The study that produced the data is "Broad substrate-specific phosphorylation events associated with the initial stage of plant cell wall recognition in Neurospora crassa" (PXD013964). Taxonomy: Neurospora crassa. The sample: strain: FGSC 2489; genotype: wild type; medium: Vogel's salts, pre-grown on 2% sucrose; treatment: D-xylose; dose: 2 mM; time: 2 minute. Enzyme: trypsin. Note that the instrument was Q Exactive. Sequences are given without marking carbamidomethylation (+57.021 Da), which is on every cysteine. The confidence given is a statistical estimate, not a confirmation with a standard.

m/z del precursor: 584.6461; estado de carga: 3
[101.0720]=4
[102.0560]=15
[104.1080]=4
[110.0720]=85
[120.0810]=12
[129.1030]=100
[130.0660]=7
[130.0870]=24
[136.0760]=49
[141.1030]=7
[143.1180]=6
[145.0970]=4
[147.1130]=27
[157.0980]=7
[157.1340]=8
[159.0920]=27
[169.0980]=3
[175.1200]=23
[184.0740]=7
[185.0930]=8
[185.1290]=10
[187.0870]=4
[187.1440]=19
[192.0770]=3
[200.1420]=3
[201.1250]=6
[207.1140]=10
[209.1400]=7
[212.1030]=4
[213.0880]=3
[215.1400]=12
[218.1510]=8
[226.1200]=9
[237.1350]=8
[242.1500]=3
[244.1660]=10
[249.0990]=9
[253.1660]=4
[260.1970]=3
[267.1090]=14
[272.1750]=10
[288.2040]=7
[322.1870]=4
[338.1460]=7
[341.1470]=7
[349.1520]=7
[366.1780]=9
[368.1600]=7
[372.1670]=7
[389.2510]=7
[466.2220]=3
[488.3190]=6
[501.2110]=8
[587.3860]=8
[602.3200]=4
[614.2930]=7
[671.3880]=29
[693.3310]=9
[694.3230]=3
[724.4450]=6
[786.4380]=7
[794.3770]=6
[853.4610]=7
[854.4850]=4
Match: YAHEIWVEHVVNKK (firm, 99%)
Elemental formula: C82H122N22O21 | Bond coverage: 8 of 13 | Source protein: Mitochondrial genome maintenance protein MGM101 (NCU05517, Q7S6S2) | Protein positions: 303-316 | Protein's organism: Neurospora crassa | Measured neutral mass: 1750.916 Da
Interpreted peaks: y1 = 147.11, y3 = 389.25, y4 = 488.32, y5 = 587.39, y6 = 724.45, b3 = 372.17, b4 = 501.21, b5 = 614.29, y1-H2O = 129.10, y1-NH3 = 130.09, a2 = 207.11, internal AHE = 338.15, internal VEH = 366.18, immonium E = 102.06, immonium H = 110.07, immonium Y = 136.08, immonium W = 159.09